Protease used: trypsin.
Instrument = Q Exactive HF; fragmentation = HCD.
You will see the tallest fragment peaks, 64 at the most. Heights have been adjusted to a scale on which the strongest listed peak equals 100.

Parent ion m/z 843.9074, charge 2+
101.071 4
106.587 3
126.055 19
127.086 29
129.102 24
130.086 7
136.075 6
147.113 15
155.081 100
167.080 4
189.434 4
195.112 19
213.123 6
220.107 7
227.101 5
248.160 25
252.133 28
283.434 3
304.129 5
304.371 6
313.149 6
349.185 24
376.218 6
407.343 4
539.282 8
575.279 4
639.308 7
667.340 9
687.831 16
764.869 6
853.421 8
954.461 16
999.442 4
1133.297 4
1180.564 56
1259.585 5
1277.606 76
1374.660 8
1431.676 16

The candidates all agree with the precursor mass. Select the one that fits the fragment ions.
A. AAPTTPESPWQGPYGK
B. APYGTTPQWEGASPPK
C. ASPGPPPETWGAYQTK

The answer is C. Totals of matched b and y ions: 2 for A, 2 for B and 15 for C.

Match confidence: 99%
Assignments: 147.11 = y1, 248.16 = y2, 376.22 = y3, 539.28 = y4, 667.34 = y6, 853.42 = y7, 954.46 = y8, 1180.56 = y10, 1277.61 = y11, 639.31 = y11++, 1374.66 = y12, 687.83 = y12++, 1431.68 = y13, 764.87 = y14++, 313.15 = b4, 129.10 = y1-H2O, 130.09 = y1-NH3, 1259.59 = y11-H2O, 127.09 = int. PG-CO, 155.08 = int. PG, 195.11 = int. PP, 227.10 = int. PE, 252.13 = int. PGP, 349.19 = int. PGPP, 575.28 = int. PGPPPE, 101.07 = imm(Q), 136.08 = imm(Y)